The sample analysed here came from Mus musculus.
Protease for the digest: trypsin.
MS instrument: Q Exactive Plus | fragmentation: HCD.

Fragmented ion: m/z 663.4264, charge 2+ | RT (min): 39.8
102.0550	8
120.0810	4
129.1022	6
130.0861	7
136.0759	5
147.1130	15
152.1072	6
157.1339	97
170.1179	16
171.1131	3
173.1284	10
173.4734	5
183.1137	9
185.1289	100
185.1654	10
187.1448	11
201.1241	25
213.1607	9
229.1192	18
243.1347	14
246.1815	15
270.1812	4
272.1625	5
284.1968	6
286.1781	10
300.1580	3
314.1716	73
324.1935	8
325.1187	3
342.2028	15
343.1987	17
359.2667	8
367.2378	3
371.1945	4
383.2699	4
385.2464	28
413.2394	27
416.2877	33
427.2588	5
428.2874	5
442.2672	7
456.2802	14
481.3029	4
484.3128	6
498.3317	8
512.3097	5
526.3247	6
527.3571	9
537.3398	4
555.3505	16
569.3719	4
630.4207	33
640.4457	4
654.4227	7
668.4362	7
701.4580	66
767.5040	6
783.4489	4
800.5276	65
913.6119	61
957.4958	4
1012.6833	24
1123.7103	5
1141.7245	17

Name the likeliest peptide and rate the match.
  ALEVLVAK[hydroxyisobutyryl]GLVK - 90%

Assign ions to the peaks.
185.1289 is b2 | 157.1339 is a2 | 314.1716 is b3 | 701.4580 is y6 | 800.5276 is y7 | 913.6119 is y8 | 630.4207 is y5 | 416.2877 is y4 | 385.2464 is a4 | 413.2394 is b4 | 201.1241 is internal-EV-CO | 1012.6833 is y9 | 229.1192 is internal-EV | 1141.7245 is y10 | 343.1987 is internal-AK[hydroxyisobutyryl]G | 147.1130 is y1 | 246.1815 is y2 | 342.2028 is internal-LEV | 243.1347 is internal-LE | 456.2802 is internal-AK[hydroxyisobutyryl]GL | 286.1781 is a3 | 185.1654 is internal-VL-CO | 213.1607 is internal-VL | 498.3317 is y9-NH3++ | 324.1935 is internal-LEV-H2O | 102.0550 is imm(E) | 359.2667 is y3 | 442.2672 is internal-VAK[hydroxyisobutyryl]G | 654.4227 is precursor-H2O++ | 130.0861 is y1-NH3 | 484.3128 is internal-K[hydroxyisobutyryl]GLV | 284.1968 is internal-LVA | 526.3247 is b5 | 129.1022 is y1-H2O | 272.1625 is internal-K[hydroxyisobutyryl]G | 1123.7103 is y10-H2O | 270.1812 is internal-GLV | 171.1131 is internal-VA

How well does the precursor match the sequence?
That is an error of +4.0 ppm, since the calculated m/z is 663.4238.

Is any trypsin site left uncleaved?
Zero missed sites.